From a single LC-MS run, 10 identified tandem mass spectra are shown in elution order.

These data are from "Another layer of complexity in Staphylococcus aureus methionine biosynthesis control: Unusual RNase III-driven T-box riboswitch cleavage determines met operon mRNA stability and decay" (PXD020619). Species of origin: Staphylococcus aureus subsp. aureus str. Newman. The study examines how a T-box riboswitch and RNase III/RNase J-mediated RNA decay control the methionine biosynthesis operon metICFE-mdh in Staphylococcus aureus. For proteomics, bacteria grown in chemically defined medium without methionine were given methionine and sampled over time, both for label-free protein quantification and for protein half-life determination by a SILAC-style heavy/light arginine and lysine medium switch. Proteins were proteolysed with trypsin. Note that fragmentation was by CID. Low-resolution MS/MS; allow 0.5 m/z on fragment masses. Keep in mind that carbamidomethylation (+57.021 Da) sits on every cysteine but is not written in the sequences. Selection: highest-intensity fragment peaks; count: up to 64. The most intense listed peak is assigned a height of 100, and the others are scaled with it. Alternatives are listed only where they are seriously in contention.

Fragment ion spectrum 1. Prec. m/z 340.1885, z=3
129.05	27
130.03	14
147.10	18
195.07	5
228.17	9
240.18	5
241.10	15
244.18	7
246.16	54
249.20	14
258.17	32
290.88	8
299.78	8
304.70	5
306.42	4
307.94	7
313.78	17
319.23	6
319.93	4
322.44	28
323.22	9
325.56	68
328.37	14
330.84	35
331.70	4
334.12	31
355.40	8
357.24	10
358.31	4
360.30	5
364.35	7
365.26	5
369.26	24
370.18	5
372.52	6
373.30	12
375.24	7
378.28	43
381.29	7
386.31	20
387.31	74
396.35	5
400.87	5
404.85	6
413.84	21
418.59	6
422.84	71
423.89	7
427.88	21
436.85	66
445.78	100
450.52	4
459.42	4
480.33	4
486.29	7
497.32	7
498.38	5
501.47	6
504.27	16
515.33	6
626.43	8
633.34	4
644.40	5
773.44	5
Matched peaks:
147.10: y1
228.17: y2-H2O
240.18: b2-H2O
241.10: b2-NH3
246.16: y2
249.20: b4-H2O++
258.17: b2 or b4++
313.78: b5-H2O++
334.12: prec-H2O+++
357.24: y3-H2O
369.26: b3-NH3
370.18: b3-NH3 iso1
375.24: y3
378.28: b6-H2O++
381.29: y6++
386.31: b3
387.31: b6++
427.88: b7-H2O++
436.85: b7++
459.42: y7++
486.29: y4-H2O
497.32: b4-H2O
504.27: y4
515.33: b4
633.34: y5
644.40: b5
773.44: b6
What it could be: {"TRKEEEVK": "99%"}
Share of listed intensity explained: 49%; Protein: 5-methyltetrahydropteroyltriglutamate--homocysteine methyltransferase (metE, A6QE38)

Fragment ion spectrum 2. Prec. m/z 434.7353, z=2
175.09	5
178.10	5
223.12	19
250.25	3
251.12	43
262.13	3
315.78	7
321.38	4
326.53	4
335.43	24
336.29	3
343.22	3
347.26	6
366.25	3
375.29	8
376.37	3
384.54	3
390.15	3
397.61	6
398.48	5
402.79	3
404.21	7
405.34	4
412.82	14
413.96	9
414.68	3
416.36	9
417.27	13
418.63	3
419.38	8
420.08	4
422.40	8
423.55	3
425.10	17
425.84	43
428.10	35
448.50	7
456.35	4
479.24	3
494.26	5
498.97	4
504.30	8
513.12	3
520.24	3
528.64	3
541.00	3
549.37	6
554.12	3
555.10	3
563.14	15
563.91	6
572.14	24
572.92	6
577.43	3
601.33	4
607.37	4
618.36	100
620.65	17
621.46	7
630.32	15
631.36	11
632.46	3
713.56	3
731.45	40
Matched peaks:
175.09: y1
223.12: a2
251.12: b2
262.13: y2
347.26: b3-H2O
375.29: y3
376.37: y3 iso1
425.84: prec-H2O++
494.26: b4
504.30: y4
601.33: y5-NH3
607.37: b5
618.36: y5
731.45: y6
What it could be: {"HLNEISR": "99%"}
Share of listed intensity explained: 45%

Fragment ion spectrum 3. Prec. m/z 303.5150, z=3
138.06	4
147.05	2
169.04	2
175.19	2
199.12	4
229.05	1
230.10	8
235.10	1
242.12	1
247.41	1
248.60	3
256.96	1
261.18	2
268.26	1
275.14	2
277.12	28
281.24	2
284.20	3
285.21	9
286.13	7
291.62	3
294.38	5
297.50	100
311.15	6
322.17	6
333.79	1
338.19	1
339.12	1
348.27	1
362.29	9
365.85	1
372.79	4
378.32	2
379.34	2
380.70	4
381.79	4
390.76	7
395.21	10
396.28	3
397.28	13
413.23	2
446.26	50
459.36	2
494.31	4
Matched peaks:
277.12: y5++
284.20: y2
297.50: prec-H2O+++
362.29: y7++
390.76: y8++
395.21: b5-H2O
396.28: b5-H2O iso1
397.28: y3
What it could be: {"QGGLGVIHK": "99%"}
Share of listed intensity explained: 53%; Protein: Inosine-5'-monophosphate dehydrogenase (guaB, P65169)

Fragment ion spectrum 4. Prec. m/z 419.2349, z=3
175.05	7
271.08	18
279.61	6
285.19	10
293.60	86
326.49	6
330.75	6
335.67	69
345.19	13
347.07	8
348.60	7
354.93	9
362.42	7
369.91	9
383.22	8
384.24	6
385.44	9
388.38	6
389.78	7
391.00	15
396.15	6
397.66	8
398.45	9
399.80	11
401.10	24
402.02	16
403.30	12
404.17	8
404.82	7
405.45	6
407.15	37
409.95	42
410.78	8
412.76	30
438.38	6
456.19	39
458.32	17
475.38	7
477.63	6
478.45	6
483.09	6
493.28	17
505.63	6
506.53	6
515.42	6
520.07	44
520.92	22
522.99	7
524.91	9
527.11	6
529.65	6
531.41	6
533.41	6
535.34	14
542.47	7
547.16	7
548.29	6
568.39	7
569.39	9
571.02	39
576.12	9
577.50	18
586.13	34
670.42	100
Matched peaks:
293.60: b5++
335.67: y6++
345.19: y3 or b3
399.80: y7++ or b7++
456.19: y8++ or b8++
458.32: y4 or b4
670.42: y6
What it could be: {"SKELQPDIPTK": "99%"}
Share of listed intensity explained: 33%; Protein: Lipoyl synthase (lipA, A6QFD6)

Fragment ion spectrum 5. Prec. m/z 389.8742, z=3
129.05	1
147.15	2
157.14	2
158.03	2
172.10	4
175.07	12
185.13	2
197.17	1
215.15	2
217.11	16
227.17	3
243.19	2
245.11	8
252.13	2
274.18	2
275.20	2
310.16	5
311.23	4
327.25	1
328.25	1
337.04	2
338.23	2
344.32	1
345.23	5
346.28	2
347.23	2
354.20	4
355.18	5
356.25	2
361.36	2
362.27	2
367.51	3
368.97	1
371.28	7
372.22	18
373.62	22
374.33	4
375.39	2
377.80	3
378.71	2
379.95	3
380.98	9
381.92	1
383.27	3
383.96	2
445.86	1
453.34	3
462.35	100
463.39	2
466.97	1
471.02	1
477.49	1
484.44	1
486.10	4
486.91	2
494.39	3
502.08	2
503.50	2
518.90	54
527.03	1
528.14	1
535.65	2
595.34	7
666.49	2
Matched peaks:
147.15: y1
217.11: a2
227.17: b2-H2O
245.11: b2
345.23: y6++
462.35: y8++
518.90: y9++
What it could be: {"MLFSGEEVKK": "99%"}
Share of listed intensity explained: 51%; Protein: ABC transporter ATP-binding protein (NWMN_1303, A0A0H3KCP0)

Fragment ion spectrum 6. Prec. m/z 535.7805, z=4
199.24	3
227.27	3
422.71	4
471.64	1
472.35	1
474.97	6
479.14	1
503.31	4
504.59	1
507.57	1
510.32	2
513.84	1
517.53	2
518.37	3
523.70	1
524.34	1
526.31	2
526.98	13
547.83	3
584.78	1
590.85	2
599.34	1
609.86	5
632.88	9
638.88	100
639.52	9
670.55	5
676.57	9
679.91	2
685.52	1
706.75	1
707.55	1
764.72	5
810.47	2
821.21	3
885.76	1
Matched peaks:
199.24: a2
227.27: b2
547.83: y15+++
609.86: y17+++
632.88: y18-H2O+++
638.88: y18+++
676.57: y19+++
764.72: y14++
821.21: y15++
What it could be: {"ILSGELDSQTGHVSLGKNER": "90%"}
Share of listed intensity explained: 66%; Protein: ABC transporter ATP-binding protein (NWMN_1303, A0A0H3KCP0)

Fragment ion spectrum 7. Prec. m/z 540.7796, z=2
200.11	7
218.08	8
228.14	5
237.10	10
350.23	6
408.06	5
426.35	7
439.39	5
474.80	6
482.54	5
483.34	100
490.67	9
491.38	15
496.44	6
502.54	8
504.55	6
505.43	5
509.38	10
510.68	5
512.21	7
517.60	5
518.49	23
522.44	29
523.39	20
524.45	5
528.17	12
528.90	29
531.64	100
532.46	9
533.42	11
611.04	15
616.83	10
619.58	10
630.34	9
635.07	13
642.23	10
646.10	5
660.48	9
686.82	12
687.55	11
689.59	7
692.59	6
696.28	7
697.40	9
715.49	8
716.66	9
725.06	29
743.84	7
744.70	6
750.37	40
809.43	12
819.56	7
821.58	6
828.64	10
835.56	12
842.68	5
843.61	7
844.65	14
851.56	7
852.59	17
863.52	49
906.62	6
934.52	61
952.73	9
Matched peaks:
200.11: y2-H2O
218.08: y2
483.34: y8++
531.64: prec-H2O++
533.42: y5
750.37: b6
809.43: y7
863.52: b7
934.52: b8
What it could be: {"DRFEAMLAK": "99%"}
Share of listed intensity explained: 42%; Protein: Aminotransferase (NWMN_2460, A0A0H3KF73)

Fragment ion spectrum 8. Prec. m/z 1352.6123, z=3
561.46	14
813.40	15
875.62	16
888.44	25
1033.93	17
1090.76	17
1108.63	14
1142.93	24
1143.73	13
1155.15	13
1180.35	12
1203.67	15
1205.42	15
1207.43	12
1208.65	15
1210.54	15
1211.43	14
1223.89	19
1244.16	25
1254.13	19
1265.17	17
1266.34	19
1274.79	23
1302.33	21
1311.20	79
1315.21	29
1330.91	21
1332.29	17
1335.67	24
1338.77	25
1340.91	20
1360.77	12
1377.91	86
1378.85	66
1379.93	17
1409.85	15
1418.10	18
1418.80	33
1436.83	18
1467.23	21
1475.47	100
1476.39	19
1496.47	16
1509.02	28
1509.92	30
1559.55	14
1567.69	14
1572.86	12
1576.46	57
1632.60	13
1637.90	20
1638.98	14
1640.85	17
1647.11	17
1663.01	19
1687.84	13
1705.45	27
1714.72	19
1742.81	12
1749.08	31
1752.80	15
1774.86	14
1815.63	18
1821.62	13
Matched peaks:
561.46: y5
875.62: y8
1033.93: y18++
1108.63: b9
1203.67: b10-H2O
1205.42: y21++
1210.54: b20++ or y32+++
1223.89: y11
1274.79: b21++
1377.91: y13
1378.85: y13 iso1
1436.83: b12
1509.02: y14
1509.92: b26++
1637.90: y15
1638.98: y15 iso1
1749.08: b15
1774.86: y16
What it could be: {"TYYSDFESDIKSPNTEIYQHEMPGGQYSNLSQQAK": "90%"}
Share of listed intensity explained: 31%; Protein: Pyruvate carboxylase (pycA, A0A0H3JRU9)

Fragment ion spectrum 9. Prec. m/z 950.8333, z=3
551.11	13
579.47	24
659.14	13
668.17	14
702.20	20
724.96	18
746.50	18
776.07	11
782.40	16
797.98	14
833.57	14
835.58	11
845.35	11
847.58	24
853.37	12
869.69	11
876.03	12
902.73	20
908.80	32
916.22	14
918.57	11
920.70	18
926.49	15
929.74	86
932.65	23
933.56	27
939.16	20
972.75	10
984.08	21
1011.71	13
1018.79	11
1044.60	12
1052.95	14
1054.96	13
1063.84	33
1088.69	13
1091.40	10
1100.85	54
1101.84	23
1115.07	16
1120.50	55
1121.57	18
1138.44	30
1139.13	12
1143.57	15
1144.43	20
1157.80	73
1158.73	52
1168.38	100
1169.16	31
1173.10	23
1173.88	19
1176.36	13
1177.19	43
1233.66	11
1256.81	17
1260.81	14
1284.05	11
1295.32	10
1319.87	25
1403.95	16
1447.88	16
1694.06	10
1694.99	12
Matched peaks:
551.11: b11++ or y11++
579.47: y12++
668.17: b13++
746.50: y7
797.98: b15++ or b24+++
833.57: b8
847.58: b16++
876.03: b17++ or y17++
902.73: y9
1100.85: y11
1101.84: y11 iso1
1157.80: y12
1158.73: y12 iso1
1256.81: y13
1260.81: b25++
1403.95: y14
1447.88: b14
1694.06: b16
1694.99: b16 iso1
What it could be: {"AGFDDGNRPIGSFLFVGPTGVGKTELAK": "90%"}
Share of listed intensity explained: 31%; Protein: ATP-dependent Clp protease ATP-binding subunit ClpL (clpL, Q99R88)

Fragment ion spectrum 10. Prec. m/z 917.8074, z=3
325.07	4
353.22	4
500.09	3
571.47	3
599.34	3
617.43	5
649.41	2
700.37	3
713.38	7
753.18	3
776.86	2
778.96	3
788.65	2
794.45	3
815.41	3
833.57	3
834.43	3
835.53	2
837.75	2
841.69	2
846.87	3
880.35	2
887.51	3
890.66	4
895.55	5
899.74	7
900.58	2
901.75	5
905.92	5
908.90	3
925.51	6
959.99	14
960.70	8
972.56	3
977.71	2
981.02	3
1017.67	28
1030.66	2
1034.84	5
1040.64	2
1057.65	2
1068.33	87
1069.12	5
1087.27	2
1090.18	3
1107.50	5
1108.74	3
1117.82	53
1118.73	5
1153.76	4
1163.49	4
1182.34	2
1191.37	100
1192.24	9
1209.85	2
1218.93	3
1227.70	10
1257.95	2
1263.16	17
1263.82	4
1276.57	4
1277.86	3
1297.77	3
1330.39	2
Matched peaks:
353.22: b4-H2O
617.43: b6
833.57: b8
925.51: y8
959.99: y17++
1017.67: y18++
1040.64: y9
1068.33: y19++
1117.82: y20++
1153.76: y10
1191.37: y21++
What it could be: {"EAGIFVTDVPQEAQILDSAYSEIKK": "90%"}
Share of listed intensity explained: 60%; Protein: Aspartokinase (thrA, A0A0H3KCK0)